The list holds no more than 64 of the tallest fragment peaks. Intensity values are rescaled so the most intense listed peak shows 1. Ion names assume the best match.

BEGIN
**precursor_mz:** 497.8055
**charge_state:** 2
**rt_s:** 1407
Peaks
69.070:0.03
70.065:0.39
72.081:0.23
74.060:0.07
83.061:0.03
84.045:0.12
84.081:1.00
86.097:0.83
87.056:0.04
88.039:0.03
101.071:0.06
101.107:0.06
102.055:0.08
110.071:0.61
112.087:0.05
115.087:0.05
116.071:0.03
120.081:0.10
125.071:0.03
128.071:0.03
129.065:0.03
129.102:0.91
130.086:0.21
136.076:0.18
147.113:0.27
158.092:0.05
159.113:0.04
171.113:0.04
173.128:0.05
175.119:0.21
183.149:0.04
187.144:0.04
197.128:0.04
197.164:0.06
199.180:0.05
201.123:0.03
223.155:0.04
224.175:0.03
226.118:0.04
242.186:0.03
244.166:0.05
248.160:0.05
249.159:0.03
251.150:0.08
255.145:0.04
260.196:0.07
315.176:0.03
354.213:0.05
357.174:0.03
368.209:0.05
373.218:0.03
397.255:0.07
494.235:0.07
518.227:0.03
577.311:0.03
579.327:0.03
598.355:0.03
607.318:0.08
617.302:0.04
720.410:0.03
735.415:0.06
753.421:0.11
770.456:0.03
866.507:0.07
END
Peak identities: 147.113 y1 | 260.196 y2 | 397.255 y3 | 753.421 y6 | 866.507 y7 | 242.186 b2 | 598.355 b5 | 735.415 b6 | 368.209 b6^2 | 129.102 y1-H2O | 130.086 y1-NH3 | 224.175 b2-H2O | 101.107 a1 | 357.174 internal-LDQ | 494.235 internal-DQLH | 84.045 immonium Q-NH3 | 84.081 immonium K-NH3 | 86.097 immonium L/I | 88.039 immonium D | 101.071 immonium Q | 110.071 immonium H
Candidate peptides: {"KLDQLHIK": 0.98}
Modifications: none
Formula: C45H79N13O12
Cleavages seen: 5 of 7
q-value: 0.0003
From protein: Ubiquitin ligase-binding protein BUL1 (BUL1, P48524)
Position in protein: 558-565
Organism: Saccharomyces cerevisiae
Precursor neutral mass: 993.596 Da
Order not shown by the fragments: D3-L5

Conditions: Species: Saccharomyces cerevisiae. The study maps sites on the H3K79 methyltransferase Dot1p that are phosphorylated by the MAP kinase Hog1p, using in vitro kinase assays with dead-kinase controls (Hog1p-K52R, Hog1p-D144A) to rule out co-purified kinases. This entry holds one run: Dot1p purified from a yeast hog1 slt2 double-knockout strain. Sample conditions: material: purified Dot1p protein (gel band). Protease for the digest: trypsin. MS used: Q Exactive HF.